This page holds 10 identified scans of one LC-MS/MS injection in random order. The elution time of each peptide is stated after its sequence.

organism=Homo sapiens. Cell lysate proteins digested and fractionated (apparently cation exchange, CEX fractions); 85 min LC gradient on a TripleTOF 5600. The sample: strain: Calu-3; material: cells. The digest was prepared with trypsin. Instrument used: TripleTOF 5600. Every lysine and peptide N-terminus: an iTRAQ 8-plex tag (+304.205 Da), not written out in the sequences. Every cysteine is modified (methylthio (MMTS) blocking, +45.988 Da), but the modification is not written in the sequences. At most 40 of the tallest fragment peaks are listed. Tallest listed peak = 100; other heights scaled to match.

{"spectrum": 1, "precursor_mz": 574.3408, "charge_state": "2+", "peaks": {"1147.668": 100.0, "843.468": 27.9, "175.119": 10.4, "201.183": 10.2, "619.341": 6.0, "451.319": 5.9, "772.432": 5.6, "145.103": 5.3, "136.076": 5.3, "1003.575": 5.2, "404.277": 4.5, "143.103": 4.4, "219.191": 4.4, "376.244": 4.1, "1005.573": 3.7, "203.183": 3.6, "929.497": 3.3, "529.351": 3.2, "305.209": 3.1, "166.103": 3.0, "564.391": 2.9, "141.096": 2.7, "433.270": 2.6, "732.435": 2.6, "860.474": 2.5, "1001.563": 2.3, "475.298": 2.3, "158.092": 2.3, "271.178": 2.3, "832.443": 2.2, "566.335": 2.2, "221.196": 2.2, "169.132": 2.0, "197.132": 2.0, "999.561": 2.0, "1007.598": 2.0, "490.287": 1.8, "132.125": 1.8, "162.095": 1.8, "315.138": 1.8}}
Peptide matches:
  ANELQLR (fairly high, 95%)
Interpreted peaks:
158.092  y1-NH3
175.119  y1
271.178  y2-NH3
376.244  b1
490.287  b2
529.351  y4
619.341  b3
772.432  y6
843.468  b5-NH3
860.474  b5
1147.668  parent
tR = 35.4 min

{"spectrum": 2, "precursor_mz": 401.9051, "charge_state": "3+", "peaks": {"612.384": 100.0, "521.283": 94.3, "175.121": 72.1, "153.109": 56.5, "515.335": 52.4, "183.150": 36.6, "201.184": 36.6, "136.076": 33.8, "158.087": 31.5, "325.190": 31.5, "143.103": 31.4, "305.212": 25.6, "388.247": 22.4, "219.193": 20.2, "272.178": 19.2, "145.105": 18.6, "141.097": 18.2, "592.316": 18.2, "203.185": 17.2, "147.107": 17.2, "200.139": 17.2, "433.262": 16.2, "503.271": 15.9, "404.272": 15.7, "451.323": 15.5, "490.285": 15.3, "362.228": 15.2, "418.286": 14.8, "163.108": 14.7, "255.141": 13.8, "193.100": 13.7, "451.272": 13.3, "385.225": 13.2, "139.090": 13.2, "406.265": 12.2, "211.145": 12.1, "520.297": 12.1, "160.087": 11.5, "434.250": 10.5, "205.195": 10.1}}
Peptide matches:
  TDAPLNIR (fairly high, 95%)
Interpreted peaks:
175.121  y1
305.212  whole tag
325.190  internal-PLN
385.225  y3-NH3
406.265  b1
503.271  b2-H2O
515.335  y4
521.283  b2
592.316  b3
612.384  y5
tR = 35.7 min

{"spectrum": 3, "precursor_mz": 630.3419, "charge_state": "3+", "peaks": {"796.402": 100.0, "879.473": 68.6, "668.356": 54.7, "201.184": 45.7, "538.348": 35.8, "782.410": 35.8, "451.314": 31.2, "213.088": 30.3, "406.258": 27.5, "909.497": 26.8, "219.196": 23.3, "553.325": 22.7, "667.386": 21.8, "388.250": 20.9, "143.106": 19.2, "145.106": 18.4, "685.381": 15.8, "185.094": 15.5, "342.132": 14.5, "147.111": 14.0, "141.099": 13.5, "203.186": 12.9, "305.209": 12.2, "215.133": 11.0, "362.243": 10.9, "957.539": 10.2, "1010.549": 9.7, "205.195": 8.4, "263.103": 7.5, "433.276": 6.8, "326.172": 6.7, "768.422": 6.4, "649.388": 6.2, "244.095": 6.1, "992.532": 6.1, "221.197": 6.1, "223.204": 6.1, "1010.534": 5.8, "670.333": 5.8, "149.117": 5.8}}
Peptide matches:
  TFDQLTPDESK (high, 99%)
Interpreted peaks:
263.103  internal-FD
305.209  whole tag
406.258  b1
451.314  y1
538.348  y2
553.325  b2
649.388  y3-H2O
667.386  y3
668.356  b3
782.410  y4
796.402  b4
879.473  y5
909.497  b5
992.532  b6-H2O
1010.549  b6
tR = 40.1 min

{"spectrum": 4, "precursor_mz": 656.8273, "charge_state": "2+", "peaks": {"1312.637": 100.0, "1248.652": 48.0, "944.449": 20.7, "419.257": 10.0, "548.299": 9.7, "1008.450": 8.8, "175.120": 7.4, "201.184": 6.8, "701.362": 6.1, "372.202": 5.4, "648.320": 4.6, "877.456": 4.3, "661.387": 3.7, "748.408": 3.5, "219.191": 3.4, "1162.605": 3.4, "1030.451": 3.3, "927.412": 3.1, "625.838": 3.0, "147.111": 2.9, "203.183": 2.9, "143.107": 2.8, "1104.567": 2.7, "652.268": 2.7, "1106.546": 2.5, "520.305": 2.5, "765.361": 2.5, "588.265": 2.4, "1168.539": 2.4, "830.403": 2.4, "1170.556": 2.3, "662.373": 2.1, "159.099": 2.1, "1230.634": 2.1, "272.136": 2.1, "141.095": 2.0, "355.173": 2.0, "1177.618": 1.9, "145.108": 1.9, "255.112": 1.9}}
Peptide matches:
  NEISEM[+15.9949]NR (high, 99%)
Interpreted peaks:
175.120  y1
272.136  y2-NH3
372.202  y3-CH4SO
419.257  b1
520.305  a2
548.299  b2
648.320  parent-NH3(2+)
652.268  y5
661.387  b3
701.362  y6-CH4SO
748.408  b4
765.361  y6
830.403  y7-CH4SO
877.456  b5
tR = 24.1 min

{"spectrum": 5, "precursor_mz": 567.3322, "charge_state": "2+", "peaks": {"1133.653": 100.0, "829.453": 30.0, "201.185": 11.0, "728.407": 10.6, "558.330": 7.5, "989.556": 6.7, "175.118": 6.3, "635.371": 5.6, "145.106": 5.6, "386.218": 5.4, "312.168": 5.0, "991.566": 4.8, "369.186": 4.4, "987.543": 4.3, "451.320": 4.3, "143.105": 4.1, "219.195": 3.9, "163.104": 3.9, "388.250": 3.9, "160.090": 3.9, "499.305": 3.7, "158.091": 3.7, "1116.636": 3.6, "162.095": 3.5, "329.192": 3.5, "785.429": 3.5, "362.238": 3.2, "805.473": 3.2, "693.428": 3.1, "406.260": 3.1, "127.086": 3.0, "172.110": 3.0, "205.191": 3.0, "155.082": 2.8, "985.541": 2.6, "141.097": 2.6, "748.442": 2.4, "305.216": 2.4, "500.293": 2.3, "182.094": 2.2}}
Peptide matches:
  TTQLGPGR (high, 99%)
Interpreted peaks:
158.091  y1-NH3
175.118  y1
305.216  whole tag
312.168  y3-NH3
329.192  y3
369.186  y4-NH3
386.218  y4
406.260  b1
499.305  y5
558.330  parent-H2O(2+)
635.371  b3
728.407  y7
748.442  b4
805.473  b5
1133.653  parent
tR = 26.6 min

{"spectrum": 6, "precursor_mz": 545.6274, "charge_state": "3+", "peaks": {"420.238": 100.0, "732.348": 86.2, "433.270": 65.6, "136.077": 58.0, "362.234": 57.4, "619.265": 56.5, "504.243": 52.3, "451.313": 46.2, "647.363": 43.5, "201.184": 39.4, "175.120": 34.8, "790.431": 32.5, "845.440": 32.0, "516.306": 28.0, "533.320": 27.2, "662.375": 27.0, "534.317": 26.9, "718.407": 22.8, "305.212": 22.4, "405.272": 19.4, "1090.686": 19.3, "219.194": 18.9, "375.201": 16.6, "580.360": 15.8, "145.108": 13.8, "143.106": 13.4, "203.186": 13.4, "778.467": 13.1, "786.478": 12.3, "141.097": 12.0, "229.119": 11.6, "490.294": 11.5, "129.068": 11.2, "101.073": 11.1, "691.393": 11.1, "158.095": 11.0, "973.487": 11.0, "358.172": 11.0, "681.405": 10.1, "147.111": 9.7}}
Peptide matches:
  GATQQILDEAER (high, 99%)
Interpreted peaks:
158.095  y1-NH3
175.120  y1
229.119  internal-LD
305.212  whole tag
358.172  y3-NH3
362.234  b1
375.201  y3
405.272  a2
433.270  b2
504.243  y4
516.306  b3-H2O
534.317  b3
619.265  y5
662.375  b4
732.348  y6
790.431  b5
845.440  y7
973.487  y8
tR = 41.9 min

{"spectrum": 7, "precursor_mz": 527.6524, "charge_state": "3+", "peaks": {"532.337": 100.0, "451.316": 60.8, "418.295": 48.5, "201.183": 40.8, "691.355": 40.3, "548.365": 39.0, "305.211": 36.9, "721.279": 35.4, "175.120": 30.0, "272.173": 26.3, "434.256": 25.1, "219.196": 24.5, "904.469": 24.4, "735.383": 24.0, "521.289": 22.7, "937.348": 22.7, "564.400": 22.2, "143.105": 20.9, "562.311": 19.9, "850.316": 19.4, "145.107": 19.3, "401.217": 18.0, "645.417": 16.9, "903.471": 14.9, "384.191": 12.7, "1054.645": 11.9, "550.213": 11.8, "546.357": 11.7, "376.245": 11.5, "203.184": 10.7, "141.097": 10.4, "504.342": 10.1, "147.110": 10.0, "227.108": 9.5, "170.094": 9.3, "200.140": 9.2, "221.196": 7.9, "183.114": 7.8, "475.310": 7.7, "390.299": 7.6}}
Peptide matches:
  EQEVNILK (high, 99%)
Interpreted peaks:
305.211  whole tag
434.256  b1
451.316  y1
562.311  b2
564.400  y2
691.355  b3
904.469  b5
tR = 40.6 min

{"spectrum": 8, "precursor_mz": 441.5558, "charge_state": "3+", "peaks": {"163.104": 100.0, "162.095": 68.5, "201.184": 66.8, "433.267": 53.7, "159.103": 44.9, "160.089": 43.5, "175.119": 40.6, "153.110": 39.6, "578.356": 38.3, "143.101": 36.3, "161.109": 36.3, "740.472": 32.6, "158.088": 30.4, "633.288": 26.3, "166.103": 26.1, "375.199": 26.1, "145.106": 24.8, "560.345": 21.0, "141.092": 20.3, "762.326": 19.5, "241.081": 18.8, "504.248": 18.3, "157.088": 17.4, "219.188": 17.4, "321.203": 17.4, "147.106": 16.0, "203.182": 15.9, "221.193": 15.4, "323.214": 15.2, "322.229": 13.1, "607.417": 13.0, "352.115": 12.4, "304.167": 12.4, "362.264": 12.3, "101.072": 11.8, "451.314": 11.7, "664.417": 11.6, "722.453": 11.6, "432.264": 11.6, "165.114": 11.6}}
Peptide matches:
  QQEEEAER (high, 99%)
Interpreted peaks:
101.072  immonium Q
175.119  y1
304.167  y2
375.199  y3
433.267  b1
504.248  y4
633.288  y5
762.326  y6
tR = 20.8 min

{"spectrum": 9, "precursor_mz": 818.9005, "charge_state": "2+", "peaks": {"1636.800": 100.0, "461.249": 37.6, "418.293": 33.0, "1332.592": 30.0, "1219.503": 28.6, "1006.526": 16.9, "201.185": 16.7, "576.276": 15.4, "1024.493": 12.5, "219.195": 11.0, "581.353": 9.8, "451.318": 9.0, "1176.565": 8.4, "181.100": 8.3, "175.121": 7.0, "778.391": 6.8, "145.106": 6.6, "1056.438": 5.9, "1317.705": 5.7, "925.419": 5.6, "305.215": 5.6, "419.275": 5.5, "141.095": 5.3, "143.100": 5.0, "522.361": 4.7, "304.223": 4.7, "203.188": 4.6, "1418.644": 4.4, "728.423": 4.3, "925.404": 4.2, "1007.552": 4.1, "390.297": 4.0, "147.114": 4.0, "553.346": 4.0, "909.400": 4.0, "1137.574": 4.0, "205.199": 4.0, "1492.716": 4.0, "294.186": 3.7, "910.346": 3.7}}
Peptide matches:
  LYFSMDDGQTR (high, 99%)
Interpreted peaks:
175.121  y1
305.215  whole tag
390.297  a1
418.293  b1
461.249  y4
576.276  y5
581.353  b2
728.423  b3
1056.438  y9
1176.565  b7
1219.503  y10
1636.800  parent
tR = 47.1 min

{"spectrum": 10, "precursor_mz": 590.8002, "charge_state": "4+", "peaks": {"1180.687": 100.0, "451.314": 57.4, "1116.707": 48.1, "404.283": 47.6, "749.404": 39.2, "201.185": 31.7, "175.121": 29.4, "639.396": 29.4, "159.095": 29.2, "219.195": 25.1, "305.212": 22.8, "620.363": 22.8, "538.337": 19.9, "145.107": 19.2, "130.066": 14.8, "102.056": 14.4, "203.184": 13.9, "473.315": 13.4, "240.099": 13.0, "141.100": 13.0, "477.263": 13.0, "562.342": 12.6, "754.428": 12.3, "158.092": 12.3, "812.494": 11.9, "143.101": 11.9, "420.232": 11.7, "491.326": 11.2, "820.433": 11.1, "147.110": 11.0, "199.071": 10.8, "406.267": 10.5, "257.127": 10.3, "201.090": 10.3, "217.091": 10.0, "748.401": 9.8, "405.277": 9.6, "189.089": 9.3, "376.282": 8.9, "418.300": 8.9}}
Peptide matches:
  VSEEAESQQQWDTSK (high, 99%)
Interpreted peaks:
102.056  immonium E
159.095  immonium W
305.212  whole tag
376.282  a1
404.283  b1
451.314  y1
620.363  b3
639.396  y3
749.404  b4
754.428  y4
820.433  b5
tR = 37.7 min